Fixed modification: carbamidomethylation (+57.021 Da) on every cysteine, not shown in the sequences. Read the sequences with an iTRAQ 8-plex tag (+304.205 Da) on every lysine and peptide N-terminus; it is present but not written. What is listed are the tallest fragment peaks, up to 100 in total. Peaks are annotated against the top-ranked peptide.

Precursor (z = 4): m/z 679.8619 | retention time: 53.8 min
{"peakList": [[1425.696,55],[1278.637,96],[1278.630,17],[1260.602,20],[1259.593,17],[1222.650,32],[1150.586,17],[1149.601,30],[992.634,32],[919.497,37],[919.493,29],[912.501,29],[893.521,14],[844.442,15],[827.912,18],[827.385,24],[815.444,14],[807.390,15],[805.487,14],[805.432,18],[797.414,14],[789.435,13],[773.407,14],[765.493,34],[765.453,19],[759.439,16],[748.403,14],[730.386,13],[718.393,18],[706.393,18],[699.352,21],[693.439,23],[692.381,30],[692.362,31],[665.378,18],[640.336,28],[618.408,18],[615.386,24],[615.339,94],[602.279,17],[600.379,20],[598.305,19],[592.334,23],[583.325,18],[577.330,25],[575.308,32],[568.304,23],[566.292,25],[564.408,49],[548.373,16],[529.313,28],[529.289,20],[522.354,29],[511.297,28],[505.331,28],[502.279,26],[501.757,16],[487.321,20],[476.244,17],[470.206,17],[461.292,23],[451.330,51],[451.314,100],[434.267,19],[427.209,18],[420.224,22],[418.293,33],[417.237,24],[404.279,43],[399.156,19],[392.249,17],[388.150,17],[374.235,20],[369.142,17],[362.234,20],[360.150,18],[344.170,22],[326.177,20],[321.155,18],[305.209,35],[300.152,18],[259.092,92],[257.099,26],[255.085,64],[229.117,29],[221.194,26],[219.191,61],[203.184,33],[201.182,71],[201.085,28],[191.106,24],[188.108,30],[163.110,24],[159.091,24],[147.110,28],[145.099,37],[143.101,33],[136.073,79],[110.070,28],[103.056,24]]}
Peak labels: y1+ +K 451.314; y2+ +L 564.408; y3+ +E 693.439; y5+ +AE 893.521; b1+ +S 392.249; b2+ +H 529.313; b3+ +Y 692.362; b5+ +LN 919.493; b7+ +TE 1149.601; b8+ +E 1278.630; b9+ +F 1425.696; b2-H2O+ 511.297; b7-H2O++ 566.292; b8-H2O+ 1260.602; immonium H 110.070
Potential peptides:
* SHYLNTEEFIDAVAEELK (very strong, 99%)
Chemical formula: C108[13C]14H190N28[15N]2O39; Monoisotopic mass: 2715.4217 Da; Error: -1.2 ppm; Explained intensity: 17%; Bond coverage: 11 of 17; Residues the ladder does not order: L4-N5, T6-E7, I10-V13, A14-E15

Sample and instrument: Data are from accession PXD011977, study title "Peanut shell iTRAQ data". In terms of species, the sample is from Arachis hypogaea. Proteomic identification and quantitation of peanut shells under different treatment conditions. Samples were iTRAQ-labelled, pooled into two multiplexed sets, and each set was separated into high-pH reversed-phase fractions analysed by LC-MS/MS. Sample conditions: run type: fraction series; material: shell; extract: high-pH reversed-phase peptide fraction; itraq channels: mixed treatment conditions. Digestion was done with trypsin. The peptides were measured on TripleTOF 5600.